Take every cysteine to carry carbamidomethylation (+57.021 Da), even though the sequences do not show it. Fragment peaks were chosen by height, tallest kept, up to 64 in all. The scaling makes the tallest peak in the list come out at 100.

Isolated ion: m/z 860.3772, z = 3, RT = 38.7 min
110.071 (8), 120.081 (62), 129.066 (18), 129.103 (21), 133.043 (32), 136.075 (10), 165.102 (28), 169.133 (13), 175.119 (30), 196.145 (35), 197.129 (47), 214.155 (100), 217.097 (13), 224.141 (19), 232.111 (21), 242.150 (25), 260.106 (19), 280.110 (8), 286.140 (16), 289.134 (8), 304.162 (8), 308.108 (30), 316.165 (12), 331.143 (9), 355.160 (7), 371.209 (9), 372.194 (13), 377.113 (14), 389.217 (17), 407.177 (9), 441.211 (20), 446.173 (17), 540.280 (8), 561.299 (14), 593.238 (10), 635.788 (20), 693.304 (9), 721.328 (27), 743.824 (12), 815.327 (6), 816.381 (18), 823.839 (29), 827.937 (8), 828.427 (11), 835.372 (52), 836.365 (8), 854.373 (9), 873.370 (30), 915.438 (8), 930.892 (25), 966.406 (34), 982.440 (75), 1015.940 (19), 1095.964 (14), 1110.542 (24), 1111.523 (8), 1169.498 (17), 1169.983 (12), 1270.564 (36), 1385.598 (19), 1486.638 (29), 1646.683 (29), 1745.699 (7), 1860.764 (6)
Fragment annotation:
- 214.155: a2
- 982.440: y8
- 120.081: immonium F
- 835.372: y7
- 1270.564: y10
- 966.406: y16++
- 133.043: immonium C(cam)
- 873.370: y14++
- 308.108: int. FC
- 175.119: y1
- 1646.683: y13
- 1486.638: y12
- 823.839: y13++
- 721.328: y6
- 242.150: b2
- 930.892: y15++
- 1110.542: y9
- 232.111: int. CV-CO
- 635.788: y10++
- 1385.598: y11
- 260.106: int. CV
- 224.141: b2-H2O
- 1015.940: y17++
- 816.381: b7-H2O
- 389.217: b3
- 446.173: int. CVAD
- 1169.498: y19++
- 286.140: int. VAD
- 1095.964: y18++
- 561.299: y5
- 377.113: int. CTD
- 372.194: b3-NH3
- 743.824: y12++
- 693.304: y11++
- 407.177: int. FCV
- 854.373: prec-H2O+++
- 371.209: b3-H2O
- 331.143: int. CVA
- 289.134: int. CK
- 280.110: int. FC-CO
- 304.162: y2
- 915.438: b8-H2O
- 1860.764: y15
- 815.327: y13-NH3++
Candidate sequences:
- QIFCVADVCTDCKFNCGSIER - 0.99
Modified residues: only the fixed ones; Molecular formula: C106H167N31O36S4; Theoretical neutral mass: 2578.1073 Da; Precursor mass error: +1.0 ppm; Matched intensity: 77%; Neutral mass: 2578.110 Da; Order not fixed by the main ion series: Q1-I2, G17-I19

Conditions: Sample conditions: run type: standard. Fragmentation was carried out by HCD. The sample consists of synthetic peptides.